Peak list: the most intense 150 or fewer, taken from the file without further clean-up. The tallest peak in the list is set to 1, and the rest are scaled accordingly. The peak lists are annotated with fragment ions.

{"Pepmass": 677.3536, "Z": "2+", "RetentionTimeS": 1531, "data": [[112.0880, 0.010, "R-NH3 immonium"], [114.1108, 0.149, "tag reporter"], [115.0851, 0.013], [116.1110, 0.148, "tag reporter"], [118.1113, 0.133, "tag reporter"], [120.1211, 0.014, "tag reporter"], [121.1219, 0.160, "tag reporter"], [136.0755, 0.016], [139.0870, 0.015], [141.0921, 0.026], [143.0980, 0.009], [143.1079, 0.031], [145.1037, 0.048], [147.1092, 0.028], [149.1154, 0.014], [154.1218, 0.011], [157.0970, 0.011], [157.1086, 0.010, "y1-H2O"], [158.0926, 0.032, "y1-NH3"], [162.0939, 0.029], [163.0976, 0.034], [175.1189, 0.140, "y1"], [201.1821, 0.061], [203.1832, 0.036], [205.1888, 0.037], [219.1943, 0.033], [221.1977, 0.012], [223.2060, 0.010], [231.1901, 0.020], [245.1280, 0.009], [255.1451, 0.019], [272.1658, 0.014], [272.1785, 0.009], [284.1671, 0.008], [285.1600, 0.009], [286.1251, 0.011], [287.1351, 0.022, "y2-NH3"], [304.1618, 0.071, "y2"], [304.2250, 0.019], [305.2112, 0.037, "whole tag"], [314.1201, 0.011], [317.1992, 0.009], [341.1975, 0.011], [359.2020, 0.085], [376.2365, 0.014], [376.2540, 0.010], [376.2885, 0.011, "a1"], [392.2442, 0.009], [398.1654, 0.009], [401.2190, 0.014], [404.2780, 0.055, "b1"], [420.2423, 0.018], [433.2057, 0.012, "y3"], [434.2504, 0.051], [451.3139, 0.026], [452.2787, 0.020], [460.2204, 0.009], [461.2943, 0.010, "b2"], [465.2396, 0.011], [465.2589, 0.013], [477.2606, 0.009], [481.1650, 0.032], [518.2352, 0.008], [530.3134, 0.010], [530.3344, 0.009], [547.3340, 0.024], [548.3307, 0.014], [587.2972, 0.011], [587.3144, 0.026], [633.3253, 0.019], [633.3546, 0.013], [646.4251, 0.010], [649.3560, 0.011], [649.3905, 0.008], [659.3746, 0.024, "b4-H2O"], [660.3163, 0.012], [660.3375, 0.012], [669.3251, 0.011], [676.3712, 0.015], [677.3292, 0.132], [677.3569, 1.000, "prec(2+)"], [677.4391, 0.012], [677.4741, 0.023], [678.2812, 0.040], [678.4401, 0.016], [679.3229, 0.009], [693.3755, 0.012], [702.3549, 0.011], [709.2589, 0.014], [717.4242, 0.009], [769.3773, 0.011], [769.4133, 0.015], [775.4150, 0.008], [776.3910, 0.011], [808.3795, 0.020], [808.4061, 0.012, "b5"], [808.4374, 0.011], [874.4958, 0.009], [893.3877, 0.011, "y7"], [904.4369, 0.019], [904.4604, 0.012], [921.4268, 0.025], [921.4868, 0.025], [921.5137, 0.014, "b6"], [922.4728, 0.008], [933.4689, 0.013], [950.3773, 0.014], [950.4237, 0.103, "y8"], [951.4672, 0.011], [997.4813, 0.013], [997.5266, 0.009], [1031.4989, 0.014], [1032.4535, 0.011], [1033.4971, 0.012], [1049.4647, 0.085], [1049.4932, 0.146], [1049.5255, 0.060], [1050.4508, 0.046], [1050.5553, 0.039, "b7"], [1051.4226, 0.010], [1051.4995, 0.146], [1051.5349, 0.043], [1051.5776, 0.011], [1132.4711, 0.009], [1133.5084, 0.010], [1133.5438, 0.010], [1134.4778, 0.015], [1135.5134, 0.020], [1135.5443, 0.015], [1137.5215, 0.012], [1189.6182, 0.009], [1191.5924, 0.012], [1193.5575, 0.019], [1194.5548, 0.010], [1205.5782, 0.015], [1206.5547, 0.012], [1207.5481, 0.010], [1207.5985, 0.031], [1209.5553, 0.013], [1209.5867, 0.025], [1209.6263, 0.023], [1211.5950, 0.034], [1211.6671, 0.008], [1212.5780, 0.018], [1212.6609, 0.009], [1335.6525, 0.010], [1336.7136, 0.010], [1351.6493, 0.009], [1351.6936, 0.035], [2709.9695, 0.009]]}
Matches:
1) [+304.2054]-VGTDMLEER - 0.90
Modifications: an iTRAQ 8-plex tag on the N-terminus
Mass error: +1.0 ppm
Share of listed intensity explained: 45%
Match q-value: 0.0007
From protein: Elongation factor 1-beta (EEF1B2, A0ABI7ZC41)
Protein positions: 198-206
Taxon: Felis catus
Precursor neutral mass: 1352.693 Da

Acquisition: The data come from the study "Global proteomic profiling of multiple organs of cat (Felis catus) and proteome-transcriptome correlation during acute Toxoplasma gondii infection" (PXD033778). Organism: Felis catus. Recorded for this sample: time: 7 days post-infection. Digestion enzyme: trypsin. The mass spectrometer was TripleTOF 5600.